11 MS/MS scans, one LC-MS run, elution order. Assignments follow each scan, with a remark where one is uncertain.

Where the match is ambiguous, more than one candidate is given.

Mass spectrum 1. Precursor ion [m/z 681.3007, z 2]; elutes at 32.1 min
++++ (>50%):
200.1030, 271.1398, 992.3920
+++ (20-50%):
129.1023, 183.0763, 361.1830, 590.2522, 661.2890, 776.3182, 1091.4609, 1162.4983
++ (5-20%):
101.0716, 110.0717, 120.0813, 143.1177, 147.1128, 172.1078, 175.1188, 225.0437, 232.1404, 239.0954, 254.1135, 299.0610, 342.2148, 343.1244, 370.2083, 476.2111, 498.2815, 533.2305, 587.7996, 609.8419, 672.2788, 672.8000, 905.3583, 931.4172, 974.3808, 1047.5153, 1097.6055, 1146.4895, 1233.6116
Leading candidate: AQAVSEDAGGN(deam)EGR
Certainty: near certain, 99%
Bond coverage: 12 of 13 | Protein: Eukaryotic translation initiation factor 3 subunit B (EIF3B, P55884) | Residues: 121-134
Fragment ions:
- y1, 175.1188
- y2, 232.1404
- y3, 361.1830
- y4, 476.2111
- y5, 533.2305
- y6, 590.2522
- y7, 661.2890
- y8, 776.3182
- y9, 905.3583
- y10, 992.3920
- y11, 1091.4609
- y12, 1162.4983
- b2, 200.1030
- b3, 271.1398
- b4, 370.2083
- y10-H2O, 974.3808
- b2-NH3, 183.0763
- b3-NH3, 254.1135
- a2, 172.1078
- a4, 342.2148
- immonium Q, 101.0716

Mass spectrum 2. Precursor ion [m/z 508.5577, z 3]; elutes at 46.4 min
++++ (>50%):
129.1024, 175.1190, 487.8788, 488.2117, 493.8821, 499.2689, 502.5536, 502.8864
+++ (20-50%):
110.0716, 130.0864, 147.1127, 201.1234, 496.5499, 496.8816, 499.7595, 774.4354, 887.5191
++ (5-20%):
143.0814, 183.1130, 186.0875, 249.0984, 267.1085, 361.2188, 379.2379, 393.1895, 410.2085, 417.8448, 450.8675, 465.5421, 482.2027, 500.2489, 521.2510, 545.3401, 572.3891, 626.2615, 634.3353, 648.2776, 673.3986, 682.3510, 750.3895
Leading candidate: EVAGHTEQLQMSR with a calcium ion in place of two protons (+37.947 Da); the site is not settled
Certainty: toss-up, 40%
Other contenders: something else [toss-up, 60%]
Fragment ions:
- y1, 175.1190
- y3, 393.1895
- y4, 521.2510
- y5, 634.3353
- y11^2, 648.2776
- y12^3, 465.5421
- a2, 201.1234
- prec-H2O^3, 502.5536
- prec-NH3^3, 502.8864
- immonium H, 110.0716

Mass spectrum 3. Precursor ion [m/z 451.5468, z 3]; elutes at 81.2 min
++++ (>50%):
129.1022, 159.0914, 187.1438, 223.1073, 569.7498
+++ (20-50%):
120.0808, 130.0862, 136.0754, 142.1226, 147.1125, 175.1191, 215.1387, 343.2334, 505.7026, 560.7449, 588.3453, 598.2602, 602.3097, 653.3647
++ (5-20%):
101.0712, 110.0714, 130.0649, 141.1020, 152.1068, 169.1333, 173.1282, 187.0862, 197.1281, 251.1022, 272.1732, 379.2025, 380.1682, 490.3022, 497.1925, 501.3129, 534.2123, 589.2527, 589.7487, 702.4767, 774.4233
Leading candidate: LTPEEEEILNK plus a calcium ion in place of two protons (+37.947 Da), site not determined
Certainty: toss-up, 40%
Other contenders: something else [toss-up, 60%]
Fragment ions:
- y1, 147.1125
- y9^2, 569.7498
- y9^3, 380.1682
- b2, 215.1387
- y1-H2O, 129.1022
- y1-NH3, 130.0862
- y9-H2O^2, 560.7449
- b2-H2O, 197.1281
- a2, 187.1438

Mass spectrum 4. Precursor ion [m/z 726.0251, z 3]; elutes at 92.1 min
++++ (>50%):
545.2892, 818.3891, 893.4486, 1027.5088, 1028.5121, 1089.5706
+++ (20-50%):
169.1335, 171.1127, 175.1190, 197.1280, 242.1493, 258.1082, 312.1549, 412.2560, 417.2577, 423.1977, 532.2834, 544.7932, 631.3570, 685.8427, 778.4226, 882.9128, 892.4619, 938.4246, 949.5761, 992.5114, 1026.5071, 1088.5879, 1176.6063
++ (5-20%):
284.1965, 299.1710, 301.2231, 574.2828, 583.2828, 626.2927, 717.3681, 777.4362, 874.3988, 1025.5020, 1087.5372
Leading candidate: LGLQEGSNNSSPVDFVN(deam)NKR
Certainty: very likely, 95%
Bond coverage: 13 of 19 | Protein: Sperm-associated antigen 5 (SPAG5, Q96R06) | Residues: 56-75
Fragment ions:
- y1, 175.1190
- y3, 417.2577
- y4, 532.2834
- y5, 631.3570
- y6, 778.4226
- y7, 893.4486
- y8, 992.5114
- y9, 1089.5706
- y9^2, 545.2892
- y10, 1176.6063
- y15^2, 818.3891
- y16^2, 882.9128
- b2, 171.1127
- b3, 284.1965
- b4, 412.2560
- y16-NH3^2, 874.3988
- y17-NH3^2, 938.4246
- int. PV-CO, 169.1335
- int. PV, 197.1280
- int. LQ, 242.1493
- int. QE, 258.1082
- int. GLQ, 299.1710
- int. PVD, 312.1549

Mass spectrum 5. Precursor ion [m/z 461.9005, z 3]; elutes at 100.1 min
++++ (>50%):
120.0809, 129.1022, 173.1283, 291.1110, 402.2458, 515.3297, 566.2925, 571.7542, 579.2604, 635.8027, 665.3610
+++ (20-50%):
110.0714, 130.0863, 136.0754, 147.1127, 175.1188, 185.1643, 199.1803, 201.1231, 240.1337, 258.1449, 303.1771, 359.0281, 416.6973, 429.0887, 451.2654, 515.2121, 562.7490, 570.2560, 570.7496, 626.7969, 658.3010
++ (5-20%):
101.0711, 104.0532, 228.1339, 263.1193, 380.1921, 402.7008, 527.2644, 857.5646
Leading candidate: ILNVPQELYEK with a calcium ion in place of two protons (+37.947 Da) (unlocalised)
Certainty: toss-up, 40%
Other contenders: something else [toss-up, 60%]
Fragment ions:
- y1, 147.1127
- y9^2, 579.2604
- y10^2, 635.8027
- y1-H2O, 129.1022
- y1-NH3, 130.0863
- y2-H2O, 258.1449
- y9-H2O^2, 570.2560
- y9-NH3^2, 570.7496
- y10-H2O^2, 626.7969
- a2, 199.1803
- immonium Q, 101.0711
- immonium Y, 136.0754

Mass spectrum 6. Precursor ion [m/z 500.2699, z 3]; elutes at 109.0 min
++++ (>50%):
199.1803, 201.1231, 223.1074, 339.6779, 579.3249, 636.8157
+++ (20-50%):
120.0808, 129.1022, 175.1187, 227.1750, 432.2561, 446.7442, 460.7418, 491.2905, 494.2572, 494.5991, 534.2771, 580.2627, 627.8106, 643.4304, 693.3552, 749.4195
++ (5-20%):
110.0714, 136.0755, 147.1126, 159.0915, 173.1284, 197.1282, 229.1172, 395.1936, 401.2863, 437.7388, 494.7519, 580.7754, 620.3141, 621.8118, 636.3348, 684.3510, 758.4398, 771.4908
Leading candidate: LIIGDKEIFGISR plus a calcium ion in place of two protons (+37.947 Da), site not determined
Certainty: very likely, 90%
Protein: Bifunctional ligase/repressor BirA (birA, P06709) | Residues: 278-290
Fragment ions:
- y1, 175.1187
- y4, 432.2561
- y5, 579.3249
- y11^2, 636.8157
- y12^2, 693.3552
- b2, 227.1750
- b6^2, 339.6779
- b8^2, 460.7418
- b9^2, 534.2771
- y11-H2O^2, 627.8106
- y12-H2O^2, 684.3510
- b7-H2O^2, 395.1936
- a2, 199.1803
- int. IS-CO, 173.1284
- int. IS, 201.1231
- immonium F, 120.0808

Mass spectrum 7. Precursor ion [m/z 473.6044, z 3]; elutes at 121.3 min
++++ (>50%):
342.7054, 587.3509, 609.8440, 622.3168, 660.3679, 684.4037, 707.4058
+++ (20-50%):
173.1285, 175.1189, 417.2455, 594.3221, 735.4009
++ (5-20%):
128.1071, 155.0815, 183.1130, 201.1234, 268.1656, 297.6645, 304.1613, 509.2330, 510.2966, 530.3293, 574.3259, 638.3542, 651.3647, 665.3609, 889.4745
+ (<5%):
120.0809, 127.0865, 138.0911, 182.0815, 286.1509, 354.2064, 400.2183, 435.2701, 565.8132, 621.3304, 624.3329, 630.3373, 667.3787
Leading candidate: no peptide assigned

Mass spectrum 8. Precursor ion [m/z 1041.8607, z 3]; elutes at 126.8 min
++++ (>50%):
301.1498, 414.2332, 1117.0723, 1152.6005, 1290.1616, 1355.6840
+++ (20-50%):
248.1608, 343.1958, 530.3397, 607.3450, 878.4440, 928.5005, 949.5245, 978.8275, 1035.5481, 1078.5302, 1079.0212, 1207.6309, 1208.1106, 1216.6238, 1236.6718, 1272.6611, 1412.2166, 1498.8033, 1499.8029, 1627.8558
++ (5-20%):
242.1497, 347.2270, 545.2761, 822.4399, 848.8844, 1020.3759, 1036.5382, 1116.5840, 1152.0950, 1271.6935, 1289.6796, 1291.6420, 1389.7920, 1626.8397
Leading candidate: TAQIMFQAYGDKQ(deam)GPLHGMLINTPYVTK
Certainty: likely, 80%
Other contenders: something else [long shot, 20%]
Fragment ions:
- y2, 248.1608
- y3, 347.2270
- y5, 607.3450
- y7, 822.4399
- y11, 1236.6718
- y17^2, 949.5245
- y19^2, 1035.5481
- y20^2, 1117.0723
- y21^2, 1152.6005
- y22^2, 1216.6238
- y23^2, 1290.1616
- y24^2, 1355.6840
- y25^2, 1412.2166
- b3, 301.1498
- b4, 414.2332
- b5, 545.2761
- y22-H2O^2, 1207.6309
- y22-NH3^2, 1208.1106
- int. QI, 242.1497

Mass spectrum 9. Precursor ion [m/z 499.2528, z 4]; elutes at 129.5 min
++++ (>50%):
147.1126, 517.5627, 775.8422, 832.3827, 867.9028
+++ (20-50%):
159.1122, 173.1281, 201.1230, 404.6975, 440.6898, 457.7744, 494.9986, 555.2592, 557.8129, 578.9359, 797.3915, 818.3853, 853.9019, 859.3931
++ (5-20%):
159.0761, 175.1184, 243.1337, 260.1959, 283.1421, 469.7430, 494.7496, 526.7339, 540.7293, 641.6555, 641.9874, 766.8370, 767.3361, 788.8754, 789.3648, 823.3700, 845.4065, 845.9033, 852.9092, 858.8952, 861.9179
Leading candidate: ASLEAAIADAEQRGELAIK, carrying a calcium ion in place of two protons (+37.947 Da) at an undetermined site
Certainty: very likely, 90%
Protein: Keratin, type II cytoskeletal 8 (KRT8, P05787) | Residues: 329-347
Fragment ions:
- y1, 147.1126
- y2, 260.1959
- y8^2, 457.7744
- y10^2, 557.8129
- y15^2, 797.3915
- y16^2, 861.9179
- y18^3, 641.6555
- b2, 159.0761
- b15^2, 775.8422
- b16^2, 832.3827
- b17^2, 867.9028
- y16-H2O^2, 852.9092
- b15-H2O^2, 766.8370
- b16-H2O^2, 823.3700
- b17-H2O^2, 858.8952
- b17-NH3^2, 859.3931
- prec-H2O^4, 494.7496
- prec-NH3^4, 494.9986
- int. SL-CO, 173.1281
- int. SL, 201.1230
- int. LE, 243.1337
- y18^3 M+1, 641.9874
- b15-H2O^2 M+1, 767.3361

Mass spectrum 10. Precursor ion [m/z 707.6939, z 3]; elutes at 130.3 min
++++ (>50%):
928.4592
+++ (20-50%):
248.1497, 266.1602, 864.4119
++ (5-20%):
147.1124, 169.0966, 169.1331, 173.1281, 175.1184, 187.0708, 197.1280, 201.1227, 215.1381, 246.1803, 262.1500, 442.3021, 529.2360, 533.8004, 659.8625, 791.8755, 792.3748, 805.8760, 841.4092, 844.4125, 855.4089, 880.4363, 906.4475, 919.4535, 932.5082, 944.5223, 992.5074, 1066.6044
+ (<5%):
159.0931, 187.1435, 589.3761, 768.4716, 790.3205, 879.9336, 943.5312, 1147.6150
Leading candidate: no confident match

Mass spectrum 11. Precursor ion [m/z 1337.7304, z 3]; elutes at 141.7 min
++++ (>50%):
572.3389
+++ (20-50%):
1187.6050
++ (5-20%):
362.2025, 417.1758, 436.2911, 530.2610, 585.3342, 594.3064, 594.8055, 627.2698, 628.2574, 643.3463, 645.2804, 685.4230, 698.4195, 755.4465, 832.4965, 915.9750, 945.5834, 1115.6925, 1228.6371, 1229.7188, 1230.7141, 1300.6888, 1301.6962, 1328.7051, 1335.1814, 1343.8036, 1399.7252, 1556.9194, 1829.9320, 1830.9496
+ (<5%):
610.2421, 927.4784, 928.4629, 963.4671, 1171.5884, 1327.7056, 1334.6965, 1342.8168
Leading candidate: NGSSAN(deam)IPPLKFTAPSMASVLEQLNVINGILFIPLSQK at M+1
Certainty: toss-up, 50%
Other contenders: N(deam)GSSANIPPLKFTAPSMASVLEQLNVINGILFIPLSQK at M+1 [long shot, 20%]; NGSSANIPPLKFTAPSMASVLEQLNVIN(deam)GILFIPLSQK at M+1 [long shot, 15%]
Protein: Clustered mitochondria protein homolog (CLUH, O75153) | Residues: 1214-1251
Fragment ions (best match):
- y3, 362.2025
- y5, 572.3389
- y6, 685.4230
- y7, 832.4965
- y8, 945.5834
- y10, 1115.6925
- y11, 1229.7188
- y12, 1342.8168
- b5, 417.1758
- b7, 645.2804
- b13, 1328.7051
- b14, 1399.7252
- b23^2, 1171.5884
- b26^2, 1334.6965
- b7-H2O, 627.2698
- b7-NH3, 628.2574
- b19-NH3^2, 928.4629
- a13, 1300.6888
- int. PPLK, 436.2911
- y11 M+1, 1230.7141
- a13 M+1, 1301.6962

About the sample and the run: Species in the dataset: Homo sapiens and Mus musculus. Digestion was done with trypsin. Instrument | Q Exactive.